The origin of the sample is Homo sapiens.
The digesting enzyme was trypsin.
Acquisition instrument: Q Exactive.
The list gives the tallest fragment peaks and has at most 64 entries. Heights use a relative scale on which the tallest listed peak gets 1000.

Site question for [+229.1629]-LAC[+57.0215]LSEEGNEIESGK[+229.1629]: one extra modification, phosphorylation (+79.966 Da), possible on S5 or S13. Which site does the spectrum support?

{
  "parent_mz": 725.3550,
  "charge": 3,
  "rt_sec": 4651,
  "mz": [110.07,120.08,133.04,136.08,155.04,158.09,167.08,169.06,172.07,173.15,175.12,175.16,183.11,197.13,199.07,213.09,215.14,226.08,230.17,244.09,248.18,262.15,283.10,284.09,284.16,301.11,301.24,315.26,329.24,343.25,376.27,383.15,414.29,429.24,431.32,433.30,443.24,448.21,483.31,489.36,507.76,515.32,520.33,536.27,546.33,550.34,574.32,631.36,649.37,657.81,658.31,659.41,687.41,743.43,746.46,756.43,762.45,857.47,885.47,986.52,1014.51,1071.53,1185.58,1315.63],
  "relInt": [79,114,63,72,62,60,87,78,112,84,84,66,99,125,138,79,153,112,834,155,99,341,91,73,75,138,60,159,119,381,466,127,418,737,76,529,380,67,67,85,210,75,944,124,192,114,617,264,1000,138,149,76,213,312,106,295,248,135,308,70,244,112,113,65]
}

y3 at 520.33, y4 at 649.37 and y5 at 762.45 will fit S5 but will not fit S13. The peptide is [+229.1629]-LAC[+57.0215]LS[+79.9663]EEGNEIESGK[+229.1629], with the modification on S5.

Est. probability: 99%
Marked peaks:
133.04 C(cam) immonium
172.07 internal-GN
226.08 internal-NE-18
230.17 tag ion
244.09 internal-NE
283.10 internal-EGN-18
301.11 internal-EGN
315.26 a1
343.25 b1
376.27 y1
414.29 b2
433.30 y2
520.33 y3
546.33 a3
574.32 b3
631.36 y4-18
649.37 y4
659.41 a4
687.41 b4
756.43 b5-98
762.45 y5
885.47 b6-98
1014.51 b7-98
1071.53 b8-98
1185.58 b9-98